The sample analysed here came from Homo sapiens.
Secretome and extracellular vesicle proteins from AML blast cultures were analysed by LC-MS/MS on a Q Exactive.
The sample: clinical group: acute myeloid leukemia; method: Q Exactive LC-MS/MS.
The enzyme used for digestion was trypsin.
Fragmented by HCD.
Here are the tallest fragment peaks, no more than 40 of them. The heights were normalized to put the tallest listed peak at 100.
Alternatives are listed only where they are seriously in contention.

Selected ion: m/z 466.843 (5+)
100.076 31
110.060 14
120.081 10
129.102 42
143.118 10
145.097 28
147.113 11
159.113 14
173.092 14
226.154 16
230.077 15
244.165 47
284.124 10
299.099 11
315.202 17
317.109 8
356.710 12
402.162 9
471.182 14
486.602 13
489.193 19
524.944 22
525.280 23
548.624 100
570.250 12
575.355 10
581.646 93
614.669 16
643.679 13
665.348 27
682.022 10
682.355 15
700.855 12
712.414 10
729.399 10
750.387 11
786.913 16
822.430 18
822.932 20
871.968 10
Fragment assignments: 120.081 imm F | 129.102 y1-H2O+ | 145.097 a2+ | 147.113 y1+ | 173.092 b2+ | 226.154 y2-H2O+ | 230.077 internal-ND | 244.165 y2+ | 299.099 internal-NDS-H2O | 315.202 y3+ | 317.109 internal-NDS | 356.710 y6++ | 402.162 b4+ | 471.182 b5-H2O+ | 486.602 y12+++ | 489.193 b5+ | 524.944 y13+++ | 525.280 y13+++ iso1 | 548.624 y14+++ | 570.250 b6-H2O+ | 575.355 y5+ | 581.646 y15+++ | 614.669 y16+++ | 643.679 y17+++ | 665.348 y11++ | 682.022 y18+++ | 682.355 y18+++ iso1 | 712.414 y6+ | 729.399 y12++ | 786.913 y13++ | 822.430 y14++ | 822.932 y14++ iso1 | 871.968 y15++
Best hit: ATNDSVVADKSC[+57.0215]EKIHFIAPK (99%)
Modifications: carbamidomethylation on C12
Bond coverage: 14 of 20
Taxon: Homo sapiens
Stretches of unproven order: A1-T2, S11-I15, F17-I18